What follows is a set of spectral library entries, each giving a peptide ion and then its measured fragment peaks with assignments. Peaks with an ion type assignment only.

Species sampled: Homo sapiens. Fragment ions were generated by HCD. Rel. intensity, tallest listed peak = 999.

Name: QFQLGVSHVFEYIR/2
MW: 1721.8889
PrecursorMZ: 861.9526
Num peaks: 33
110.072 53 immonium H
120.081 170 immonium F
136.076 66 immonium Y
175.119 207 y1
225.098 59 internal-SH
248.140 73 a2
258.122 281 b2-H2O
259.108 92 b2-NH3
276.134 164 b2
288.203 45 y2
324.166 65 internal-VSH
386.181 235 b3-H2O
387.166 631 b3-NH3
404.192 325 b3
451.266 308 y3
499.269 86 b4-H2O
500.248 74 b4-NH3
556.290 63 b5-H2O
557.272 246 b5-NH3
580.309 89 y4
655.354 50 b6-H2O
715.874 132 y12-NH3²⁺
727.378 441 y5
826.448 274 y6
852.938 60 p-H2O²⁺
853.438 335 p-NH3²⁺
880.427 57 b8-NH3
963.501 364 y7
1050.535 999 y8
1149.612 80 y9
1206.623 603 y10
1319.719 372 y11
1430.753 75 y12-NH3
Certainty: 0.99

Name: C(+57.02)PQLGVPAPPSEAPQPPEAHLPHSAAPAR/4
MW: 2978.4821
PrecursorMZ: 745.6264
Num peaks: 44
110.072 96 immonium H
141.102 78 internal-PA-CO
169.097 71 internal-PA
175.119 69 y1
198.123 82 internal-PQ-CO
226.118 609 internal-PQ
251.150 31 internal-HL
324.155 80 internal-PPE
326.180 53 y3-NH3
339.203 157 internal-PQL
343.209 72 y3
355.189 36 y7²⁺
385.170 67 internal-PSEA
394.712 87 y8-H2O²⁺
395.194 100 internal-PPEA
396.225 35 internal-PQLG
403.715 86 y8²⁺
411.187 94 internal-PPSE
414.245 39 y4
482.223 183 internal-PPSEA
484.256 202 y14³⁺
485.284 37 y5
495.292 106 internal-PQLGV
499.233 94 b4
532.251 72 internal-PPEAH
556.249 64 b5
564.309 105 y11²⁺
572.317 107 y6
637.313 106 b6-H2O
645.333 156 internal-PPEAHL
655.322 207 b6
677.348 147 y13²⁺
709.367 81 y7
719.697 466 y21³⁺
725.880 999 y14²⁺
788.402 34 y8-H2O
806.425 996 y8
838.438 108 y16²⁺
919.509 139 y9
1056.568 62 y10
1079.041 35 y21²⁺
1353.685 64 y13
1450.744 84 y14
1451.755 97 y14+i
Certainty: 0.99